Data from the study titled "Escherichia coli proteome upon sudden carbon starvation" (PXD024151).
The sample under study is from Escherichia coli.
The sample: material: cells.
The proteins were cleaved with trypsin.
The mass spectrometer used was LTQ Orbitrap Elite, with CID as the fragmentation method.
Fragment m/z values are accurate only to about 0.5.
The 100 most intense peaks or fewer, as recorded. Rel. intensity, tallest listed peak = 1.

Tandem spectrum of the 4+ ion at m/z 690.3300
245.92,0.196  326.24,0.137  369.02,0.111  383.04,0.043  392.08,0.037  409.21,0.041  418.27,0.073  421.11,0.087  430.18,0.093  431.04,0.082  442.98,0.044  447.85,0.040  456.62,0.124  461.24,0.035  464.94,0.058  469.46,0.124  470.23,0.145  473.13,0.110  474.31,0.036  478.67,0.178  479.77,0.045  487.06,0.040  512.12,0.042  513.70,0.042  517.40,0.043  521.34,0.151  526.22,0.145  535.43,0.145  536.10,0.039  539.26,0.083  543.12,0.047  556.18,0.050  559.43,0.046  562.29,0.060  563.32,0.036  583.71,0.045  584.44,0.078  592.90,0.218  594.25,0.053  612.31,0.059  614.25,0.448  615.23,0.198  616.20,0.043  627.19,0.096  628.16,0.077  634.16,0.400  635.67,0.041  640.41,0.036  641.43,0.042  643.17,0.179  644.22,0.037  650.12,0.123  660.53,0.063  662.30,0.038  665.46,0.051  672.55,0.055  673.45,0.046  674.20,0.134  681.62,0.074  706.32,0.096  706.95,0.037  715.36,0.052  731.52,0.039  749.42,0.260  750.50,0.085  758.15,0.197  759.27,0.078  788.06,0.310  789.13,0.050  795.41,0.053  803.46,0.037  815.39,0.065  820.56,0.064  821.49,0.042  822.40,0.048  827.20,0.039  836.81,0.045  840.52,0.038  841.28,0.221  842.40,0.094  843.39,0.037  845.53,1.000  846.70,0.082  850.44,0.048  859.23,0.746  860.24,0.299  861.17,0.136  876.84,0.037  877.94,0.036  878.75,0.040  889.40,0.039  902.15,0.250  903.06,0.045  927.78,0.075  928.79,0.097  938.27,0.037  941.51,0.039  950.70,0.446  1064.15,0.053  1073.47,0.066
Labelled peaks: 614.25 y6, 715.36 y7 +T, 650.12 y13++, 706.32 y14++ +L, 845.53 y16++ +DY, 902.15 y17++ +I, 950.70 y18++ +P, 634.16 y18+++, 487.06 b4, 643.17 b6 +GV, 758.15 b7 +D, 859.23 b8 +T, 430.18 b8++, 478.67 b9++ +P, 535.43 b10++ +I, 674.20 b12++ +DY, 928.79 b17++, 841.28 b8-H2O, 938.27 b9-H2O, 592.90 b11++ or y12++, 788.06 y15++ or b14++, 644.22 b6 isotope, 759.27 b7 isotope, 842.40 b8-H2O isotope, 860.24 b8 isotope
Sequences that fit:
  M(ox)AMHGVDTPIDYLNSHGTSTPVGDVK (weak, 50%)
  MAM(ox)HGVDTPIDYLNSHGTSTPVGDVK (weak, 45%)
The fragments leave the site open.
Source protein: 3-oxoacyl-[acyl-carrier-protein] synthase 1 (fabB, P0A953)
Precursor neutral mass: 2757.291 Da